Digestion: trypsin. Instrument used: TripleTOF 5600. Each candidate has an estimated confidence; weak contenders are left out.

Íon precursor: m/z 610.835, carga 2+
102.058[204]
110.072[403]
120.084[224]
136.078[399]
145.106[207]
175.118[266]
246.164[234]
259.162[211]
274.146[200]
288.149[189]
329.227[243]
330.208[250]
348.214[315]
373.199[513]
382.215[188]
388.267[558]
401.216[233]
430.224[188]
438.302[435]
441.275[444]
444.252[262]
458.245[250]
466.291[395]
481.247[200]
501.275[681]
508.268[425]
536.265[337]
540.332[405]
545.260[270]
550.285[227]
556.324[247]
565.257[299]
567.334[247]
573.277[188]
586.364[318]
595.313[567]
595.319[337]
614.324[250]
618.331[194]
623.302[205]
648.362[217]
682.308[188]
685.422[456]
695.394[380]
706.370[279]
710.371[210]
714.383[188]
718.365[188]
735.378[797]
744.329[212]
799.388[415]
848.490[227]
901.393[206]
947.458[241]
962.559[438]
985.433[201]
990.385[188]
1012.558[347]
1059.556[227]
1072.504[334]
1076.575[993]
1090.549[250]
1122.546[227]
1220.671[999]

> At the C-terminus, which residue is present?
Arginine, written R.

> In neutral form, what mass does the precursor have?
Evaluating 2 × (m/z − 1.00728) gives 1219.655 Da.

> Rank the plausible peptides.
[+144.1021]-NNYVAQVLR
Estimated probability: 0.99

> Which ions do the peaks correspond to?
175.118 y1 +R
586.364 y5
685.422 y6 +V
848.490 y7 +Y
962.559 y8 +N
373.199 b2 +[+144.1021]-NN
536.265 b3 +Y
706.370 b5 +VA
508.268 a3
136.078 immonium Y

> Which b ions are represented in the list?
b2, b3 and b5.

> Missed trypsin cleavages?
Missed sites: 0.

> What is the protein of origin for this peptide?
Alpha/beta hydrolase (DN052_15380, A0A2W1KBI6), residues 46 to 54.